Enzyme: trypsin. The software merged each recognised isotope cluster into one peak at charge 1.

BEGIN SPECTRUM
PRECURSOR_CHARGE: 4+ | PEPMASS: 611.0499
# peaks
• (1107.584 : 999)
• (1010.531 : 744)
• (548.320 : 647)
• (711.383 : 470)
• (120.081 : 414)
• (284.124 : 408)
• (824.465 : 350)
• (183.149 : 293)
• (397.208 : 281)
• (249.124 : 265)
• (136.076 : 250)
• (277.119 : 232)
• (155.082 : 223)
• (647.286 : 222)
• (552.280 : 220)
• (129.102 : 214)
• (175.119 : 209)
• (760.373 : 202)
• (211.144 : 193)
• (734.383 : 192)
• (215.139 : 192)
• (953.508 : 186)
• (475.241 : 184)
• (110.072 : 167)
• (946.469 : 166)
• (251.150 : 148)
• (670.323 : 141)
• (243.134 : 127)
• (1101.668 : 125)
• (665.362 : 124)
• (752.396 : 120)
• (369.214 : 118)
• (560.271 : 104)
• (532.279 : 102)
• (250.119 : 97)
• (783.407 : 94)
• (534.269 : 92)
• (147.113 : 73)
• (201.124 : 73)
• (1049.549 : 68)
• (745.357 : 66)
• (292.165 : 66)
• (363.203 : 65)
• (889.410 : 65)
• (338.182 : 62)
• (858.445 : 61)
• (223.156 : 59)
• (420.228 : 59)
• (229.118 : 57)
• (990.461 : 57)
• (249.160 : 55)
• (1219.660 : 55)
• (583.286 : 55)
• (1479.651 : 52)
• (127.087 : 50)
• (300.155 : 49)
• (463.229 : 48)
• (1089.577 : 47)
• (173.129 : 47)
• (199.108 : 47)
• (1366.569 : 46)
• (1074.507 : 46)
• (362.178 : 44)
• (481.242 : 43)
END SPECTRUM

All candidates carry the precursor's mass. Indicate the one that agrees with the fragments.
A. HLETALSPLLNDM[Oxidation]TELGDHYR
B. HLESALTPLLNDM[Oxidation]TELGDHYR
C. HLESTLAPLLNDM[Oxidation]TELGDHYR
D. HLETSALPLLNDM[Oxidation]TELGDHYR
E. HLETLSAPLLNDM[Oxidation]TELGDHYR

A - HLETALSPLLNDM[Oxidation]TELGDHYR.

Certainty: very strong
Fragment assignments: 110.07: H immonium, 136.08: Y immonium, 175.12: y1, 223.16: a2, 251.15: b2, 300.16: ELG internal, 338.18: y2, 362.18: b3-H2O, 369.21: ALSP internal, 463.23: b4-H2O, 475.24: y3, 481.24: b4, 534.27: b5-H2O, 552.28: b5, 647.29: y5, 665.36: b6, 734.38: b7-H2O, 752.40: b7, 760.37: y6, 889.41: y7, 990.46: y8, 1366.57: y11, 1479.65: y12